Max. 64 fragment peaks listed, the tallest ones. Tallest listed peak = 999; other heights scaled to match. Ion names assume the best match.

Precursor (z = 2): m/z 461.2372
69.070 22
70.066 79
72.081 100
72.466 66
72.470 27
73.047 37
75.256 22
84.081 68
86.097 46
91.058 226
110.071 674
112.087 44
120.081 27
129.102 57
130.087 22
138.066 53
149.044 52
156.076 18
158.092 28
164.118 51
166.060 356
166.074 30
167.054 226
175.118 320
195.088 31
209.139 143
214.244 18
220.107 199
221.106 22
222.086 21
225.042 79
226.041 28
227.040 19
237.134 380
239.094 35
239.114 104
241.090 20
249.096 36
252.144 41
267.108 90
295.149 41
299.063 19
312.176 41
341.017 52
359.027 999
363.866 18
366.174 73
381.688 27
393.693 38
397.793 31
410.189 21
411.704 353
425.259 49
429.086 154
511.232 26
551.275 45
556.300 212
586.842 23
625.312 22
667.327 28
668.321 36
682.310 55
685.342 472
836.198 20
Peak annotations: y1 (175.118); y2 (312.176); y3 (425.259); y4 (556.300); y5 (685.342); y6++ (411.704); b2 (237.134); b3 (366.174); y1-NH3 (158.092); y2-NH3 (295.149); y5-H2O (667.327); y5-NH3 (668.321); a2 (209.139); internal HE-CO (239.114); internal HE-H2O (249.096); internal HE (267.108); internal HEML (511.232); imm V (72.081); imm L/I (86.097); imm H (110.071); imm R-NH3 (112.087)
Top hit: VHEMLHR - 99%
Theoretical neutral mass: 920.4651 Da
Error: -5.6 ppm
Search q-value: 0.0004
Protein's organism: Nitrospira moscoviensis
Precursor neutral mass: 920.460 Da
Order not shown by the fragments: none

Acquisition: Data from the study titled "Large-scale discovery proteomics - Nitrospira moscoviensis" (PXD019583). The sample under study is from Nitrospira moscoviensis. Recorded for this sample: run type: fraction series; strain: M-1; genome: NZ_CP011801.1; material: cells; medium: NOB mineral salts medium with nitrite; setting: membrane bioreactor, steady state; extract: soluble protein fraction, high pH reversed-phase fractionated; fraction: high pH fraction 3. Proteins were cut into peptides with trypsin. Instrument for these spectra: Q Exactive.